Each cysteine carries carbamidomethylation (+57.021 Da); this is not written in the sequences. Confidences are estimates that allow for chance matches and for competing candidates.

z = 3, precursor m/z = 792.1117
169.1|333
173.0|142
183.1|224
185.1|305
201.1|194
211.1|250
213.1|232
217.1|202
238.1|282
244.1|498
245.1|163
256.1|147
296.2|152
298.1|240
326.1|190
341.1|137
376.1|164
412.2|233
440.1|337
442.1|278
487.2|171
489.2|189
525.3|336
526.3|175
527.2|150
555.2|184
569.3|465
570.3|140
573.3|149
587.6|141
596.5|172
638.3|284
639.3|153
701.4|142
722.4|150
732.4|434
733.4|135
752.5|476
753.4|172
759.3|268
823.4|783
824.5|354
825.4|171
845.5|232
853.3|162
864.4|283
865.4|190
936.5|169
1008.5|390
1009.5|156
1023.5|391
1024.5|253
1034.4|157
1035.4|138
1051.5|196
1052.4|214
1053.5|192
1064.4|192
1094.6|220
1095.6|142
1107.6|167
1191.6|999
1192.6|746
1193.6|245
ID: LSLPDNDLTTLPASIANLINLR(+10.01)
How sure: 99%
PTMs: a heavy SILAC label on R22; Protein's organism: Homo sapiens; Measured neutral mass: 2373.313 Da; Residues whose order the peaks leave open: L1-S2, L3-L11
Fragment assignments: a2 173.0 | b2-H2O 183.1 | y1 185.1 | b2 201.1 | b3-H2O 296.2 | y2 298.1 | y3 412.2 | y4 525.3 | y11++ 596.5 | y5 638.3 | y5 13C 639.3 | y6 752.5 | y6 13C 753.4 | y7 823.4 | y7 13C 824.5 | y8 936.5 | y9 1023.5 | y9 13C 1024.5 | b10-H2O 1052.4 | y10 1094.6 | y11 1191.6 | y11 13C 1192.6

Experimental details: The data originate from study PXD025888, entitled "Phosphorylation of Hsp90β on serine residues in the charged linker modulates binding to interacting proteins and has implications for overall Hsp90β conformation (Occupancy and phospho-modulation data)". The specimen is from Homo sapiens. Instrument used: Orbitrap Fusion. Fragment tolerance: 0.5 m/z.